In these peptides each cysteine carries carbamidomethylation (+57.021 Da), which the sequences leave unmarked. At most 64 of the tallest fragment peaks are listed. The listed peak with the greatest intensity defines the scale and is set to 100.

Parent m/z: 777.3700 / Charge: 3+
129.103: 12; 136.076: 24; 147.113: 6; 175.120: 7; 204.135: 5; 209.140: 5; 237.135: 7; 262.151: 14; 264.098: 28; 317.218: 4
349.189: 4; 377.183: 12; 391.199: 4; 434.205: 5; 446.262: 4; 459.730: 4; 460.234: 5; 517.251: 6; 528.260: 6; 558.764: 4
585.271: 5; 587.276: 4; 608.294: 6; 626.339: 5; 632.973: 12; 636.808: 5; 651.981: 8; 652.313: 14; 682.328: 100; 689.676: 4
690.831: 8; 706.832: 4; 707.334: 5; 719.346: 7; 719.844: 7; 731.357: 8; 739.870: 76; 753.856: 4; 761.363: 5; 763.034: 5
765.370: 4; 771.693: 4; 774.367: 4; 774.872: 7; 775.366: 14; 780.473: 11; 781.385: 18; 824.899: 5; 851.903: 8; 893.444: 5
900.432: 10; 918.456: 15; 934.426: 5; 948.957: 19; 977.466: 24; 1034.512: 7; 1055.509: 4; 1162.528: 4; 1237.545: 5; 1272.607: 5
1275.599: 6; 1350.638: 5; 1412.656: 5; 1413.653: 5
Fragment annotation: y1 +R 175.120, y2 +S 262.151, y3 +E 391.199, y4 +H 528.260, y5 +G 585.271, y6 +P 682.328, y7 +V 781.385, y8 +H 918.456, y8++ 459.730, y9 +H 1055.509, y12++ +PPM 690.831, y13++ +G 719.346, y15++ +HQ 851.903, y16++ +P 900.432, y17++ +P 948.957, y18++ +G 977.466, y18+++ 651.981, y19+++ +L 689.676, b2 +(carb)-GY 264.098, b3 +L 377.183, b4 +G 434.205, b7 +PPH 765.370, b12 1275.599, b13 +H 1412.656, b13++ 706.832, b14++ +H 775.366, b15++ +V 824.899, y14-H2O++ 774.367, y14-NH3++ 774.872, a3 349.189, prec-NH3+++ 771.693, int HV-CO 209.140, int HV 237.135, int PPHQ 460.234, int PPHQG 517.251, Imm-Y 136.076, y18+++ iso1 652.313, b13++ iso1 707.334, y13++ iso1 719.844, b13 iso1 1413.653
Proposed peptide: (carb)-GYLGPPHQGPPMHHVPGHESR (99%)
Modified residues: carbamylation on the N-terminus | Calculated monoisotopic mass: 2329.0923 Da | Mass error: -1.8 ppm | Bond coverage: 17 of 20 | Species: Homo sapiens | Measured neutral mass: 2329.088 Da

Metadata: The sample originates from Homo sapiens. Sample conditions: run type: fraction series; strain: HEK293; material: cells; dose: 250 µg peptide; fraction: 06. Proteolytic enzyme: trypsin. Peptide fragmentation: HCD.